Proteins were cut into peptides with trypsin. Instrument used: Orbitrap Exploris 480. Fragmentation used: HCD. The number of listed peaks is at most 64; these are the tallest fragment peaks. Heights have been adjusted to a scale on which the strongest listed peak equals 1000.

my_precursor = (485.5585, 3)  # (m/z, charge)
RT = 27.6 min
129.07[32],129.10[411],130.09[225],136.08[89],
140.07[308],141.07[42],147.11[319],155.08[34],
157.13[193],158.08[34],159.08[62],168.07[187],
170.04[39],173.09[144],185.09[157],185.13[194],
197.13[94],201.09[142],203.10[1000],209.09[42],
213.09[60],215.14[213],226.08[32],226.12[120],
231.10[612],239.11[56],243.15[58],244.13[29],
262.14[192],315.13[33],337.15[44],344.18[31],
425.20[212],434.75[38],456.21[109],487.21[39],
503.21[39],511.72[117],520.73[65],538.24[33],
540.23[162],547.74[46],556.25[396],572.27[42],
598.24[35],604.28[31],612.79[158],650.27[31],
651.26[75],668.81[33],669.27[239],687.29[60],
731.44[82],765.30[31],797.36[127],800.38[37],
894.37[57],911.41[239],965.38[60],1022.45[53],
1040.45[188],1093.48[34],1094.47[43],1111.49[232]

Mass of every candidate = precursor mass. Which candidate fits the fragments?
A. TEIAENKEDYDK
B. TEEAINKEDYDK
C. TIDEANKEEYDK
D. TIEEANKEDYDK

TEIAENKEDYDK, listed as A. The matched b and y ions number 15 for A, 10 for B, 4 for C and 12 for D.

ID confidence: confident
Marked peaks:
ion	m/z
a2	203.10
b2	231.10
y1-18	129.10
y9^2+	556.25
y1	147.11
y7	911.41
y5	669.27
y9	1111.49
y1-17	130.09
y3	425.20
internal IA	185.13
internal IA-28	157.13
y2	262.14
y8	1040.45
y4	540.23
y10^2+	612.79
internal AE-28	173.09
internal AE	201.09
y6	797.36
y8-18^2+	511.72
y7^2+	456.21
immonium Y	136.08
y5-18	651.26
y8^2+	520.73
b2-18	213.09
internal NK	243.15
y8-18	1022.45
y9-17^2+	547.74
y9-17	1094.47
internal NKED	487.21
y9-18	1093.48
internal AEN	315.13
b3	344.18
y10-17^2+	604.28
y2-18	244.13